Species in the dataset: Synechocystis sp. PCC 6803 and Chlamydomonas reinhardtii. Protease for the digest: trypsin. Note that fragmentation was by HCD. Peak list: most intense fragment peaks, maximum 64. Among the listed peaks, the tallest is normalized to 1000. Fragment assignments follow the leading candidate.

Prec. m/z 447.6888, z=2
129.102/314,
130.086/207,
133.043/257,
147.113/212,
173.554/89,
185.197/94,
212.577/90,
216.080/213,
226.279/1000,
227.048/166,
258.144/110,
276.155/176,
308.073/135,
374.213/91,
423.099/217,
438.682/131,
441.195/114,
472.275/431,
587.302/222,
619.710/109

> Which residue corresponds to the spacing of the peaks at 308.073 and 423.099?
For a gap of 115.026, the match is aspartate (D), with residue mass 115.027.

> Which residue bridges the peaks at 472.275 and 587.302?
The gap equals 115.027 and corresponds to aspartate (D), which has a residue mass of 115.027.

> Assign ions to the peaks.
- 147.113: y(1) +K
- 276.155: y(2) +E
- 472.275: y(4) +PV
- 587.302: y(5) +D
- 308.073: b(2) +C[Carbamidomethyl]M[Oxidation]
- 423.099: b(3) +D
- 129.102: y(1)-H2O
- 130.086: y(1)-NH3
- 258.144: y(2)-H2O
- 133.043: a(1)
- 438.682: precursor-H2O^2+
- 441.195: int. DPVE

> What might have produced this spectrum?
C[Carbamidomethyl]M[Oxidation]DPVEK
Conf.: 99%

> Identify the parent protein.
Heat shock 70 kDa protein (HSP70, P25840, Chlamydomonas reinhardtii), residues 319 to 325; it is shared, with other genes numbering 1.

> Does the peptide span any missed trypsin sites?
No missed cleavages.

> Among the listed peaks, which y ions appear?
y1, y2, y4 and y5.

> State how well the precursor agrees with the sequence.
theoretical_mz=447.6884; error=+0.8 ppm.